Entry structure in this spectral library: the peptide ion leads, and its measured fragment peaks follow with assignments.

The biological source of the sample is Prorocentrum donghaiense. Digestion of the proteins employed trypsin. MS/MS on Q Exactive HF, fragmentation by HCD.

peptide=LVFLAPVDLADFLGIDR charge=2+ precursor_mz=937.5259
1401.732 21.5 [y13]
1330.696 100.0 [y12]
1134.578 10.1 [y10]
1019.557 16.7 [y9]
906.465 7.8 [y8]
835.422 8.1 [y7]
781.390 4.2
720.407 22.3 [y6]
473.309 8.8 [b4]
460.249 4.7 [y4]
445.282 10.1
431.266 18.5 [VFLA internal]
386.241 9.3
360.227 58.1 [b3]
357.214 4.7
332.195 31.5 [FLA internal]
315.206 12.0
312.154 11.0 [PVD internal]
304.385 9.5
284.195 18.9 [LGI internal]
261.160 25.8 [FL internal]
247.142 7.2 [VF internal]
233.164 17.9 [FL-CO internal]
228.135 4.8
219.149 4.3 [VF-CO internal]
213.159 56.0 [b2]
211.144 4.9
197.128 13.7 [PV internal]
185.164 28.6 [a2]
185.128 9.0 [LA internal]
183.149 4.9
175.118 20.6 [y1]
169.133 14.6 [PV-CO internal]
169.097 8.8 [AP internal]
159.091 6.9
147.113 7.8
136.076 17.1
129.102 4.3
120.081 51.1 [imm. F]
101.071 4.9
Confidence: almost certain

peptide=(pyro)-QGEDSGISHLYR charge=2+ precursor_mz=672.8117
1129.640 7.2
1047.522 7.3 [y9]
1032.600 7.3
932.493 15.9 [y8]
919.510 20.0
845.460 41.5 [y7]
820.442 10.5
788.442 14.9 [y6]
675.356 100.0 [y5]
588.324 36.3 [y4]
557.182 12.0 [b6]
539.172 41.8 [b6-H2O]
521.161 12.4
500.161 17.7 [b5]
482.151 11.0 [b5-H2O]
451.265 34.1 [y3]
425.239 6.8
413.129 21.9 [b4]
395.118 8.8 [b4-H2O]
338.181 55.0 [y2]
298.103 21.6 [b3]
270.108 9.4 [a3]
235.107 9.3
213.159 7.1
211.144 27.5
201.123 11.0 [IS internal]
187.107 30.2
185.165 11.0
183.149 29.7
175.119 46.4 [y1]
169.060 9.9 [b2]
147.112 14.4
136.076 16.4 [imm. Y]
130.086 7.2
130.050 11.5
129.102 23.1
120.081 11.5
110.071 13.9 [imm. H]
102.055 12.5 [imm. E]
101.071 7.4 [imm. Q]
Confidence: almost certain

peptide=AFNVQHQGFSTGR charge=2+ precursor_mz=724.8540
1230.581 14.1 [y11]
1116.552 23.6 [y10]
1017.480 76.0 [y9]
1000.453 18.7 [y9-NH3]
999.465 7.4 [y9-H2O]
889.424 100.0 [y8]
872.399 7.2 [y8-NH3]
825.390 7.2 [b7]
774.392 18.5
752.366 71.5 [y7]
697.336 7.5 [b6]
624.308 75.1 [y6]
432.226 23.9 [b4]
420.216 20.4 [y4]
414.269 34.9
404.224 22.0 [a4]
387.201 7.2
341.218 36.7
333.153 92.5 [b3]
305.158 8.1 [a3]
266.122 17.8 [QH internal]
262.116 20.2 [FN internal]
244.163 7.7
232.139 7.4 [y2]
228.133 16.7 [VQ internal]
219.113 55.7 [b2]
214.117 22.6 [NV internal]
191.118 55.1 [a2]
186.123 31.1 [NV-CO internal]
175.119 42.3 [y1]
173.128 7.9
158.091 13.0 [y1-NH3]
147.112 19.2
143.117 19.8
136.075 7.8
129.102 27.0
120.081 54.1 [imm. F]
110.071 31.2 [imm. H]
104.052 13.4
101.071 14.8 [imm. Q]
Confidence: almost certain